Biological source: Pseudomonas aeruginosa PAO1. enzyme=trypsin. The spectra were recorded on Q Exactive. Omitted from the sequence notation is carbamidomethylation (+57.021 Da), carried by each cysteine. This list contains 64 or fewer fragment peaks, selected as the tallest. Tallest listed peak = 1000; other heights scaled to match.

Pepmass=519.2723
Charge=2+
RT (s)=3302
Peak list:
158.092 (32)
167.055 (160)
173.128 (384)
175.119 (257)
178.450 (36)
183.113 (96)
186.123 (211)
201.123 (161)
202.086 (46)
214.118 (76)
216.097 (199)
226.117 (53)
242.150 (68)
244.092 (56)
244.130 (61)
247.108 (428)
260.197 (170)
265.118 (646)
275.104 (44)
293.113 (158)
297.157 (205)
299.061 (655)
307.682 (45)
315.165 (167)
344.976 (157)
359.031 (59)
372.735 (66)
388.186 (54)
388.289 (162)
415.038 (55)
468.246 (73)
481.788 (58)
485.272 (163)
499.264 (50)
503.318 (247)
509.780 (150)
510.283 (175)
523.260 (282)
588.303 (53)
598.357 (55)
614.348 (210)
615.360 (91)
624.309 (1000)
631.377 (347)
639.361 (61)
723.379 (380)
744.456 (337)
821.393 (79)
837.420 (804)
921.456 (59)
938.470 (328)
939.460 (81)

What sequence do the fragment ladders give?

The precursor ion (m/z 519.2723, charge 2+) has a neutral mass of 1036.530 Da.

Starting from water plus a proton (19.018), the y series reads from the C-terminus:
y1 175.119: +156.101 = R
y(n) 523.260: +348.141 = a gap (residues unknown)
y(n) 624.309: +101.049 = T
y(n) 723.379: +99.070 = V
y(n) 837.420: +114.041 = N
y(n) 938.470: +101.050 = T
Intact peptide (MH+) less the final y ion: 99.07 = V

The b series goes from the N-terminus, and its starting value is a proton (1.007):
b2 201.123: +200.116 = a mass that would fit L/I + S, or T + V
b3 315.165: +114.042 = N

These steps get as far as VTNVT<348.141>R, leaving the gaps open.

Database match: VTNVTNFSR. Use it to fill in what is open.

NFS accounts for the 348.141 gap (calc. 348.143).
Its calculated mass is 1036.530 Da, and the precursor gives 1036.530.

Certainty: confident
Peak labels: 624.309 -> y5 | 837.420 -> y7 | 173.128 -> a2 | 723.379 -> y6 | 938.470 -> y8 | 523.260 -> y4 | 175.119 -> y1 | 186.123 -> NV-CO internal | 297.157 -> b3-H2O | 216.097 -> TN internal | 315.165 -> b3 | 201.123 -> b2 | 183.113 -> b2-H2O | 214.118 -> NV internal | 158.092 -> y1-NH3